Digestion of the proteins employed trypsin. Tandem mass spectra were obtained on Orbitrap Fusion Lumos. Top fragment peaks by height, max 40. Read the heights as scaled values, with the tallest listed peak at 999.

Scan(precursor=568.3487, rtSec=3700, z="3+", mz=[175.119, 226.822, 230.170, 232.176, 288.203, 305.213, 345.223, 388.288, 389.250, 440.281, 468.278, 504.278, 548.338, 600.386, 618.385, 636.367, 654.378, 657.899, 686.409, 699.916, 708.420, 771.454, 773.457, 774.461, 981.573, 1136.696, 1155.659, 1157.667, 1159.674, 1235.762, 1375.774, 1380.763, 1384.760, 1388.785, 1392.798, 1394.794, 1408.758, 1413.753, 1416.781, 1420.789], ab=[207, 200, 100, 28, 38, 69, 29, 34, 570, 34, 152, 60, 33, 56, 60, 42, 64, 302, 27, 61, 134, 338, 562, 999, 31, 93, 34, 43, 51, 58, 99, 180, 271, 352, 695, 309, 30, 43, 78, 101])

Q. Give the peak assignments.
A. 175.119 is y1 +R; 288.203 is y2 +I; 389.250 is y3 +T; 504.278 is y4 +D; 1136.696 is y7 +SLK(tmtpro); 1235.762 is y8 +V; 618.385 is y8²⁺; 468.278 is b1 +(tmtpro)-Y; 654.378 is b3 +VS; 600.386 is b5²⁺ +LK(tmtpro); 657.899 is b6²⁺ +D; 708.420 is b7²⁺ +T; 636.367 is b3-H2O; 699.916 is b7-NH3²⁺; 440.281 is a1; 305.213 is tag ion

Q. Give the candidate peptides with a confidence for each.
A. {"(tmtpro)-YVSLK(tmtpro)DTIR": 0.99}